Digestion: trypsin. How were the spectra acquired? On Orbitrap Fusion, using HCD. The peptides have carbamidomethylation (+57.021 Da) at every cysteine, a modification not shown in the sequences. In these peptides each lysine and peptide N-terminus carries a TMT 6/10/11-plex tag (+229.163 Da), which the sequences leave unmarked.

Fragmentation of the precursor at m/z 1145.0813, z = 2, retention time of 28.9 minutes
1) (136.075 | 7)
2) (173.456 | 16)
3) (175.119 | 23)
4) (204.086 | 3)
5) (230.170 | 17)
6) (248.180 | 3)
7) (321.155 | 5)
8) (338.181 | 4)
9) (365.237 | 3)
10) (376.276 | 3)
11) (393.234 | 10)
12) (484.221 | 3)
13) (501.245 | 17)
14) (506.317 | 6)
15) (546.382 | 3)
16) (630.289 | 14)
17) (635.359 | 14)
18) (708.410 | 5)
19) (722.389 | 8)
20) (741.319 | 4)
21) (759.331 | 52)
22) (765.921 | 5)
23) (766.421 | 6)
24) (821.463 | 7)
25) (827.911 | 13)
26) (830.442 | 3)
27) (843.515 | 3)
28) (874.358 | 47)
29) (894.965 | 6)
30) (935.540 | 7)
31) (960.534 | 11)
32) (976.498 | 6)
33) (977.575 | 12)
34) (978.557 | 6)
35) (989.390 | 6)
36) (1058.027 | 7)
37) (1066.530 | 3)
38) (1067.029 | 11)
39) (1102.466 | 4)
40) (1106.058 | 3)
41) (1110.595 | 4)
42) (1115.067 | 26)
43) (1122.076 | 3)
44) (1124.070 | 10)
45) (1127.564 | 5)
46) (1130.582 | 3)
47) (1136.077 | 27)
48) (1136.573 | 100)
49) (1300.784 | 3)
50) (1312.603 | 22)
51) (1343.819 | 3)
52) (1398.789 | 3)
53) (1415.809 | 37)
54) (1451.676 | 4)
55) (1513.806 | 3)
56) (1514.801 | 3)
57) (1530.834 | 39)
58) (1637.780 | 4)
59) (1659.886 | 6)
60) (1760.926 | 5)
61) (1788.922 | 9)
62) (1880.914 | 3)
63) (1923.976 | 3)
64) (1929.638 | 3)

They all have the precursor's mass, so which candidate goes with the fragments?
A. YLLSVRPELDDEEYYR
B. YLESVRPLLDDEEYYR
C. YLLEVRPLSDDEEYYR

It's B: YLESVRPLLDDEEYYR.

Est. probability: 99%
Fragment annotation: 136.075: immonium Y, 175.119: y(1), 230.170: intact tag, 321.155: y(2)-17, 338.181: y(2), 365.237: a(1), 393.234: b(1), 484.221: y(3)-17, 501.245: y(3), 506.317: b(2), 630.289: y(4), 635.359: b(3), 708.410: b(10)^2, 722.389: b(4), 741.319: y(5)-18, 759.331: y(5), 765.921: b(11)^2, 766.421: b(11)^2+i, 821.463: b(5), 827.911: y(13)^2, 830.442: b(12)^2, 874.358: y(6), 894.965: b(13)^2, 960.534: b(6)-17, 976.498: b(14)^2, 989.390: y(7), 1058.027: b(15)^2, 1102.466: y(8), 1136.077: p-18^2, 1136.573: p-17^2, 1300.784: b(9), 1312.603: y(10), 1398.789: b(10)-17, 1415.809: b(10), 1451.676: y(11)-17, 1513.806: b(11)-17, 1514.801: b(11)-17+i, 1530.834: b(11), 1637.780: y(13)-17, 1659.886: b(12), 1760.926: a(13), 1788.922: b(13)